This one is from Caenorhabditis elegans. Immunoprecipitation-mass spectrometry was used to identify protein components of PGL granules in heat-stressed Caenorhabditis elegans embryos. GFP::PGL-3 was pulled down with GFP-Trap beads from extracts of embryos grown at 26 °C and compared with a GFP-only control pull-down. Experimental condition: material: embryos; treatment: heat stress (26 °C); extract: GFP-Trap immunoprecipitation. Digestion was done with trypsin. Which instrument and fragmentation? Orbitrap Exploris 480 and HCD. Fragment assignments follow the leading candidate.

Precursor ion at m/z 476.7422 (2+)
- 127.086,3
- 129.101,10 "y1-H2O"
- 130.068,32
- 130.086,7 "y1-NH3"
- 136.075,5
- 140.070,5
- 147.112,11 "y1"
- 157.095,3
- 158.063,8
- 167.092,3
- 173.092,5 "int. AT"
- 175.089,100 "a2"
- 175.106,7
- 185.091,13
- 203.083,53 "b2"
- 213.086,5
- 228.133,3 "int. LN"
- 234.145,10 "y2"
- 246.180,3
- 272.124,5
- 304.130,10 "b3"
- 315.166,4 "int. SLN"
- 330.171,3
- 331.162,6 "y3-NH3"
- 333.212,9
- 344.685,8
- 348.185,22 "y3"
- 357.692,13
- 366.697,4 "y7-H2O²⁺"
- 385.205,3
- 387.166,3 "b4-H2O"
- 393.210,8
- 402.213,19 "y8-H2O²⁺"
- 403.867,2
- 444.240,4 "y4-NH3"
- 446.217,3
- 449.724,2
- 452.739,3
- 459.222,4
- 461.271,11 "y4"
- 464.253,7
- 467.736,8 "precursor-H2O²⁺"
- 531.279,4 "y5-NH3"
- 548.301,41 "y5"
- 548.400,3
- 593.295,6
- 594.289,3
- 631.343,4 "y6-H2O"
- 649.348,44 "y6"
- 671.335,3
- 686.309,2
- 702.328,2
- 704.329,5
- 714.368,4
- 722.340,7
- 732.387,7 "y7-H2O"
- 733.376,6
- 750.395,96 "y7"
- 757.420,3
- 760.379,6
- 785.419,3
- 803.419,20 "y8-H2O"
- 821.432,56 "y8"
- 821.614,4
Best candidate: MATTSLNSK, probability 99%
Elemental formula: C38H69N11O15S
Monoisotopic mass: 951.4695 Da
Precursor mass error: +0.3 ppm
Explained intensity: 73%
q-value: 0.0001
Order not shown by the fragments: none